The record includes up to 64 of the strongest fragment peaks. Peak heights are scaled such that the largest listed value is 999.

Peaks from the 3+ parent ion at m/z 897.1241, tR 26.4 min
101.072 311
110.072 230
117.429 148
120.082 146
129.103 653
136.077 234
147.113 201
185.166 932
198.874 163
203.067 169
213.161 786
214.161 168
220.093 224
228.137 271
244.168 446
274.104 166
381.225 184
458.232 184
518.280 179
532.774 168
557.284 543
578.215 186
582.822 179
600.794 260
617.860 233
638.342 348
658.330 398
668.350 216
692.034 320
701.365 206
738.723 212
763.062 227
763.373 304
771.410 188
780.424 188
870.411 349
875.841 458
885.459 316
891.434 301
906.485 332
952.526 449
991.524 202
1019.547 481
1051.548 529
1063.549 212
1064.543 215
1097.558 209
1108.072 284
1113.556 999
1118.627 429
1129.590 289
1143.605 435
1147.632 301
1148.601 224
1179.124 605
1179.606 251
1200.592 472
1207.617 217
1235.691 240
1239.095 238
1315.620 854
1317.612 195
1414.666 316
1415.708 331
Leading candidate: IVVM[Oxidation]KDGFIQQVDSPMNLYNHPK
Conf.: almost certain, 99%
Alternatives: none
PTMs: oxidation on M4
Molecular formula: C120H189N31O35S2
Calculated mass: 2688.3404 Da
Explained intensity: 56%
Backbone bonds with an ion: 14 of 22
Protein match: ABC transporter (DEACI_4028, A0A8S0Y4S8)
Protein positions: 204-226
Species: Acididesulfobacillus acetoxydans
Residues the ladder does not order: I1-V2, V3-F8, P15-M16, Y19-N20
Annotation:
- 101.072: imm. Q
- 110.072: imm. H
- 120.082: imm. F
- 129.103: y1-H2O+
- 136.077: imm. Y
- 147.113: y1+
- 185.166: a2+
- 203.067: int. DS
- 213.161: b2+
- 214.161: b2+ isotope
- 228.137: int. QV
- 244.168: y2+
- 381.225: y3+
- 557.284: y9++
- 600.794: y10++
- 638.342: b11++
- 658.330: y5+
- 763.373: y13-NH3++
- 771.410: y6+
- 885.459: y7+
- 891.434: precursor-NH3+++
- 906.485: b8+
- 1019.547: b9+
- 1113.556: y9+
- 1129.590: b10-H2O+
- 1147.632: b10+
- 1200.592: y10+
- 1239.095: y21++
- 1315.620: y11+
- 1414.666: y12+

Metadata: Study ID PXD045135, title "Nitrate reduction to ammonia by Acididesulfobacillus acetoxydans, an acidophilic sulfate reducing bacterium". Sample organism: Acididesulfobacillus acetoxydans. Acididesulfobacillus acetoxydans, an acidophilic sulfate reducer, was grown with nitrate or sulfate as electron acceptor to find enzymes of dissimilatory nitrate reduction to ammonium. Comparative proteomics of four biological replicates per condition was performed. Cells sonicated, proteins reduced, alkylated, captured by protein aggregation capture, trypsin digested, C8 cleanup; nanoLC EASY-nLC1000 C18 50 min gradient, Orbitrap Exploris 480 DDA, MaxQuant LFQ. Sample conditions: strain: DSM 29876; material: cells; medium: anoxic basal medium with glycerol and yeast extract; time: mid-exponential phase; treatment: nitrate as electron acceptor (20 mM nitrate). Digestion protease: trypsin. The mass spectrometer used was Orbitrap Exploris 480, with HCD as the fragmentation method.